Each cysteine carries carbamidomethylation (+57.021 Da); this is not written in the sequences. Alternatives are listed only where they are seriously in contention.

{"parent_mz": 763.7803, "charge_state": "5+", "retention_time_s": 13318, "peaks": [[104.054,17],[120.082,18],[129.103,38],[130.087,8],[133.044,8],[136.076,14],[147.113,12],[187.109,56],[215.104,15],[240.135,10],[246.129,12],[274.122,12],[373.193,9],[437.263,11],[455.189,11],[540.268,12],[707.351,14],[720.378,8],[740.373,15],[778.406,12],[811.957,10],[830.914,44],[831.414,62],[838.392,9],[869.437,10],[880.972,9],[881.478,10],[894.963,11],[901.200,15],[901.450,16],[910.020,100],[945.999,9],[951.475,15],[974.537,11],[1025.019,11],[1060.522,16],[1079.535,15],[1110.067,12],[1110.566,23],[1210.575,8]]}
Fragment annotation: {"831.414": "y22+++", "187.109": "a2", "830.914": "y15++", "129.103": "y1-H2O", "1110.566": "y20++ M+1", "104.054": "M immonium", "1060.522": "y19++", "1079.535": "b9", "215.104": "b2", "740.373": "y20+++", "951.475": "b8", "707.351": "y19+++", "1110.067": "y20++", "246.129": "LC-CO internal", "147.113": "y1", "540.268": "b9++", "274.122": "LC internal", "437.263": "y7++", "894.963": "y16++", "838.392": "b7", "373.193": "LQM internal", "133.044": "C(cam) immonium", "1210.575": "b10", "130.087": "y1-NH3"}
Putative IDs:
1. DVMQNHLLQMLCLVAMEKPASTNSDDVRDEKVK [fairly confident, 90%]
Calculated monoisotopic mass: 3813.8522 Da; Intensity explained: 62%; Protein: Glucose-6-phosphate 1-dehydrogenase (G6PD, P11413); Residues: 258-290; Species: Homo sapiens; Measured neutral mass: 3813.865 Da

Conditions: Derived from Homo sapiens. Conditions of this sample: material: cell line; strain: OVCA433. Protease for the digest: trypsin. The fragmentation method was HCD.